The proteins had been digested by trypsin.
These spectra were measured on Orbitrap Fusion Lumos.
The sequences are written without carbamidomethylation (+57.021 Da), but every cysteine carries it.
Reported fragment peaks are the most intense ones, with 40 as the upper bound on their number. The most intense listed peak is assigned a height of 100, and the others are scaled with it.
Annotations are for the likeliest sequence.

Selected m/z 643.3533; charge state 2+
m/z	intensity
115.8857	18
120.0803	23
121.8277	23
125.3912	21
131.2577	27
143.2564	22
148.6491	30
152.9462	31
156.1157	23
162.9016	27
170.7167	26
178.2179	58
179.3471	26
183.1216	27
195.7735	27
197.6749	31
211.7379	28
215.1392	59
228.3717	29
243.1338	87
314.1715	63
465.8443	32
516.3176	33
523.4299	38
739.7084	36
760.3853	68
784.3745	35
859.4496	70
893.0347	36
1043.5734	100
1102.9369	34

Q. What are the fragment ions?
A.
mz,ion
516.3176,y_4
760.3853,y_6 +DE
859.4496,y_7 +V
1043.5734,y_9 +AL
243.1338,b_2 +LE
314.1715,b_3 +A
215.1392,a_2

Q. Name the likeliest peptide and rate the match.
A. {"LEALVDELDLR": "near certain"}

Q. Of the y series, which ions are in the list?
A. y4, y6, y7 and y9.

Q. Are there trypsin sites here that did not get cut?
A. The peptide contains none.